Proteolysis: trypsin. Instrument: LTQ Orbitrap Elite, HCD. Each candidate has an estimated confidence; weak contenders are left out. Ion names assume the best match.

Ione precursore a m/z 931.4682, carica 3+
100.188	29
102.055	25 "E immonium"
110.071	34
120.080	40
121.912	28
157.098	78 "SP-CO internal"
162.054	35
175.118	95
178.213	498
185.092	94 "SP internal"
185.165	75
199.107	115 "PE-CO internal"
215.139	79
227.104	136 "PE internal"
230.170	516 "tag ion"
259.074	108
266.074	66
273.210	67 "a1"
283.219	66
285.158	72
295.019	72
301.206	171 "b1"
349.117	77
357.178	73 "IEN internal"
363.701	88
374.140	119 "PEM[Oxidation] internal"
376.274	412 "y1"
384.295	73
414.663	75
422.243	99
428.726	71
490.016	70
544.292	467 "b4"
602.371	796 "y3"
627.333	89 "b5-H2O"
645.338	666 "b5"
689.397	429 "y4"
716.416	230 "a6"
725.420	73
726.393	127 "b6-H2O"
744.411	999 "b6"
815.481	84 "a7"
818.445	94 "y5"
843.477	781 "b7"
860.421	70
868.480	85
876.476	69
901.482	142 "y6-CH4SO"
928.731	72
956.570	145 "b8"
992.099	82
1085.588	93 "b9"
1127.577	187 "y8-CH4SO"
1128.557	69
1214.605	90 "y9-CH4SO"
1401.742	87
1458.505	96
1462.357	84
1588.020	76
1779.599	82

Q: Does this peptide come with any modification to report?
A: Yes. To report: a TMT 6/10/11-plex tag on the N-terminus, oxidation on M17 and a TMT 6/10/11-plex tag on K22.

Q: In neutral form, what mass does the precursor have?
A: The calculation (m/z − 1.00728) × 3 returns 2791.383 Da.

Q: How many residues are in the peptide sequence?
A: It has 22 residues.

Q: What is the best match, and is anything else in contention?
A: {"[TMT6plex]-AAGDTVVIENSDISPEM[Oxidation]ESPEK[TMT6plex]": 0.99}

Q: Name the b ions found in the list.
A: b1, b4, b5, b6, b7, b8 and b9.

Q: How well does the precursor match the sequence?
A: The expected m/z is 931.4686, making the error -0.4 ppm.

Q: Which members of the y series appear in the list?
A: y1, y3, y4 and y5.

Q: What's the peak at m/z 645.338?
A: Ion: b5. m/z: 645.338. Corresponds to the first 5 residues (AAGDT), charge 1+.